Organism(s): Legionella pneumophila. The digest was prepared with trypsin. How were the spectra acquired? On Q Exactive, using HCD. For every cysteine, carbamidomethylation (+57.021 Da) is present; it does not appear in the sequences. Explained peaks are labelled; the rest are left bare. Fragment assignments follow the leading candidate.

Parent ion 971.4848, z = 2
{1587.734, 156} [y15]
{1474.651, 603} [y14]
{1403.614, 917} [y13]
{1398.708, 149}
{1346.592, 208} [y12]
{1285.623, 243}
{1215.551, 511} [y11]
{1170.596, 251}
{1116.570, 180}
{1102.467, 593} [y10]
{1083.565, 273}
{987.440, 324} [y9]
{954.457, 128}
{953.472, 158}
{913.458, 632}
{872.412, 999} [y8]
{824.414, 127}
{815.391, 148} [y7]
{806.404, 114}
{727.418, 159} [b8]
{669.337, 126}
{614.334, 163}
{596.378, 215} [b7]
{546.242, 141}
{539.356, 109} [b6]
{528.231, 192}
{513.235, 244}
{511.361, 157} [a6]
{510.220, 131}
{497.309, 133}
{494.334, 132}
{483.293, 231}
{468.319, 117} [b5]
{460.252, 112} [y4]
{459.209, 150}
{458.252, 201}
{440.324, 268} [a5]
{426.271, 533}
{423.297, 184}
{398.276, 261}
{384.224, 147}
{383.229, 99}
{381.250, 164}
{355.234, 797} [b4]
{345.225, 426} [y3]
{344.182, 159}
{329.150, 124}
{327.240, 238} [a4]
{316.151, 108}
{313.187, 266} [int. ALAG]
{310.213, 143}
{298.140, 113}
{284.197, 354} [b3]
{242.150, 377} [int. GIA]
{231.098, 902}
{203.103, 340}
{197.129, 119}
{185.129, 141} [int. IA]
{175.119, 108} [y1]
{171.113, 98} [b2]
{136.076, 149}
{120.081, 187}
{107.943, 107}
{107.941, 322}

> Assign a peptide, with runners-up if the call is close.
LGIALAGMIDDGPEEDGLR
ID confidence: 99%

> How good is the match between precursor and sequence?
By calculation the m/z is 971.4829, which means an error of +1.9 ppm.